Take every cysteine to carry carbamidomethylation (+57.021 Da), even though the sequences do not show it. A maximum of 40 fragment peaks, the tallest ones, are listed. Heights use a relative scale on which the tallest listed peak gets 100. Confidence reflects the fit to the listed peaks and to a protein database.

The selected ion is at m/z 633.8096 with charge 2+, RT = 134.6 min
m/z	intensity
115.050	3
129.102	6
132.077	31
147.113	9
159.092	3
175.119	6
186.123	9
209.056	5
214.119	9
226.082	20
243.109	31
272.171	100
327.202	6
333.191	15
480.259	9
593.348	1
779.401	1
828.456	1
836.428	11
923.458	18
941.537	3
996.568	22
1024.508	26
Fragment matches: {"115.05": "int. GG", "129.10": "y(1)-H2O", "147.11": "y(1)", "159.09": "imm(W)", "226.08": "b(2)-NH3", "243.11": "b(2)", "333.19": "y(2)", "480.26": "y(3)", "593.35": "y(4)", "779.40": "y(6)", "836.43": "y(7)", "923.46": "y(8)", "1024.51": "y(9)"}
Candidate sequences:
1. NQTSGGELFWK (0.99)
PTMs: none; Precursor error: +0.5 ppm; Share of listed intensity explained: 44%; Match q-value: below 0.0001; Species: Pseudomonas putida; Measured neutral mass: 1265.605 Da
Probable co-eluting peptide: NVLLELAKDPR/2 at m/z 634.37, with y(1) 175.12, b(2) 214.12, y(2) 272.17, b(3) 327.20, y(7) 828.46, y(8) 941.54, b(9) 996.57

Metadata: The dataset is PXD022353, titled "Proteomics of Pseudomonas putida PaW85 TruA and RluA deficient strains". The sample was obtained from Pseudomonas putida KT2440. Experimental condition: strain: PaW85 (KT2440 isogenic); material: whole cells; genotype: rluA deletion; medium: M9 glucose + casamino acids; time: mid-log phase. The protease here was trypsin. Analysis was carried out on LTQ Orbitrap XL.